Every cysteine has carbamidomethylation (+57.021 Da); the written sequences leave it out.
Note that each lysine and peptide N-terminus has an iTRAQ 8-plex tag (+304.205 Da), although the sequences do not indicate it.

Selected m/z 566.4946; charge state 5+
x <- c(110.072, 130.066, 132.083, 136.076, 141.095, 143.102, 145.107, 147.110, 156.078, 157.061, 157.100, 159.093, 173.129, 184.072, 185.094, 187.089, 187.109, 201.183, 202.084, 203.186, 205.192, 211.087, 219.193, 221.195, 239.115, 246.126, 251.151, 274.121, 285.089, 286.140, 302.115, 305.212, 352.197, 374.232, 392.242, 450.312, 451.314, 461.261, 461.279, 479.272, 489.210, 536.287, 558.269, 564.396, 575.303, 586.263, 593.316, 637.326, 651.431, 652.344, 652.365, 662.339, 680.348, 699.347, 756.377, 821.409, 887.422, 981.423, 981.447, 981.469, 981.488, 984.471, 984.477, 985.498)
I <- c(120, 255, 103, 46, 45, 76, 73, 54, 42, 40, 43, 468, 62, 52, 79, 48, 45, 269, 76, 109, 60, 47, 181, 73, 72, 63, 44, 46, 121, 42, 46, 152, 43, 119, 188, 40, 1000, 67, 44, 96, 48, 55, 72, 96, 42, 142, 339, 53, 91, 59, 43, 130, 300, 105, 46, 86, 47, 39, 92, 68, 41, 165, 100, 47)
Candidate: SSNSWDPSYTHIGIDVNSIK
Chance of being right: 90%
Molecular formula: C111[13C]14H194N32[15N]2O40
Monoisotopic mass: 2827.4602 Da
Error: -8.3 ppm
Intensity explained: 49%
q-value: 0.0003
Protein match: Legume lectin domain-containing protein (Ahy_A09g041451, A0A445BCT0)
Position in protein: 158-177
Species: Arachis hypogaea
Neutral mass: 2827.437 Da
Residues whose order the peaks leave open: W5-D6, P7-N17
Peak labels: 451.314: y1, 564.396: y2, 651.431: y3, 392.242: b1, 479.272: b2, 593.316: b3, 680.348: b4, 981.447: b6, 374.232: y4-H2O++, 461.261: b2-H2O, 575.303: b3-H2O, 662.339: b4-H2O, 251.151: HI internal, 352.197: THI internal, 110.072: immonium H, 136.076: immonium Y, 159.093: immonium W, 305.212: whole tag

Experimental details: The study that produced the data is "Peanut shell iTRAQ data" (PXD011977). The sample was sourced from Arachis hypogaea. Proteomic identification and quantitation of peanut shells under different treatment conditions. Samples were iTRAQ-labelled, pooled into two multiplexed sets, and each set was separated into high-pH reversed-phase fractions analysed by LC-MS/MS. Sample details: run type: fraction series; material: shell; extract: high-pH reversed-phase peptide fraction; itraq channels: mixed treatment conditions. The protease here was trypsin. These spectra were measured on TripleTOF 5600.